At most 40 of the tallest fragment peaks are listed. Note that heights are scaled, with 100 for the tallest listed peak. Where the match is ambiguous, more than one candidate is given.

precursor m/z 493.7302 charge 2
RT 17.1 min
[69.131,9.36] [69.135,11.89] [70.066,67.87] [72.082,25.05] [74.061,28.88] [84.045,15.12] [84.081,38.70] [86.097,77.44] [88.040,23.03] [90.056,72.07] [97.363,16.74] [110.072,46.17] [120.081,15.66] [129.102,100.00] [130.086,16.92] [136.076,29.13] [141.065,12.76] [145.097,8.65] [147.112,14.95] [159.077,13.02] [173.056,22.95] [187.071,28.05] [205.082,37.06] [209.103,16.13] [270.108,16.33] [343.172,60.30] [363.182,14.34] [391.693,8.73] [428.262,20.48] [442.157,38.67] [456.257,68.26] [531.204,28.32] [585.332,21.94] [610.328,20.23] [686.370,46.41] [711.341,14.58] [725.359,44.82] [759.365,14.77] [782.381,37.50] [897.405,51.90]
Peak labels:
- 90.056: y1 +A
- 205.082: y2 +D
- 531.204: y6
- 187.071: b2 +AD
- 343.172: b3 +R
- 456.257: b4 +L
- 610.328: b6 +PG
- 725.359: b7 +D
- 363.182: b7^2+
- 782.381: b8 +G
- 391.693: b8^2+
- 897.405: b9 +D
- 159.077: a2
- 428.262: a4
- 173.056: int. GD
- 270.108: int. PGD
- 442.157: int. PGDGD
- 70.066: imm P
- 86.097: imm L/I
- 88.040: imm D
ID: ADRLPGDGDA (99%)
PTMs: none
Error: -0.6 ppm
Matched intensity: 60%
Cleavages seen: 7 of 9
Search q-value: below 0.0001
Neutral mass: 985.446 Da
Stretches of unproven order: A1-D2, P5-G6

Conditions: The analysed material came from Paracoccus denitrificans SD1. Experimental condition: material: cells. Digestion protease: trypsin. Instrument: Orbitrap Exploris 480; fragmentation: HCD.